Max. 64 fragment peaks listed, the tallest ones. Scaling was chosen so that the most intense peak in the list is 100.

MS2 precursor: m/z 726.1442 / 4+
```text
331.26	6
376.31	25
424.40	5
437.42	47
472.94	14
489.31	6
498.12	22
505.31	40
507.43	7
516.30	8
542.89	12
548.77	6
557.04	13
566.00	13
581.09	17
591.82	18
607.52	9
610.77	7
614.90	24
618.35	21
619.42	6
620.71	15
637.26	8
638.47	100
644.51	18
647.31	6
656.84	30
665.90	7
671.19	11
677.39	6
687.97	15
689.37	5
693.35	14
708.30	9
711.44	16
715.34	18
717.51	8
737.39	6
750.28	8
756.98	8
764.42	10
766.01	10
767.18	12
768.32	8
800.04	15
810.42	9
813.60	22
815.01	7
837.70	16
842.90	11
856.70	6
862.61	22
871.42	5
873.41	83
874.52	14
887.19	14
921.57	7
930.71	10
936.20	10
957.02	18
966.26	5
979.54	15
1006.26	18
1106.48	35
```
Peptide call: (tmt)-TPPSVGPPS(ph)VTVVTLESAPSALEK(tmt)
Confidence in the match: 0.85
Alternatives: (tmt)-TPPSVGPPSVT(ph)VVTLESAPSALEK(tmt) (confidence 0.15)
Same sequence; the site is what is uncertain.
PTMs: a TMT 6/10/11-plex tag on the N-terminus, phosphorylation on S9 and a TMT 6/10/11-plex tag on K24
Protein: Msx2-interacting protein (SPEN, Q96T58)
Observed mass: 2900.548 Da
Matched peaks (best match): 873.41 is y6; 437.42 is y6^2; 505.31 is y2; 376.31 is y1; 862.61 is b15-18^2; 618.35 is y3; 715.34 is b12^2 or b13-98^2; 1006.26 is b18-18^2; 711.44 is b5; 837.70 is y14^2; 979.54 is b17^2; 687.97 is y11^2; 887.19 is y15^2 or b16-98^2; 874.52 is y6+i; 930.71 is b17-98^2; 766.01 is b14-98^2; 936.20 is b16^2; 764.42 is b13^2; 516.30 is y8^2 or b9-98^2; 921.57 is y16-98^2; 815.01 is b14^2; 665.90 is b12-98^2; 737.39 is y12^2; 331.26 is b1; 619.42 is y3+i; 871.42 is b15^2; 689.37 is y4; 966.26 is b18-98^2

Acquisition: Organism: Homo sapiens. Recorded for this sample: strain: HEK293T; material: cells; extract: phosphopeptide enrichment (Fe-NTA); fraction: 6. Digest: trypsin. Peptides were fragmented with CID and the spectra were recorded on Orbitrap Fusion Lumos. Fragment tolerance: 0.5 m/z.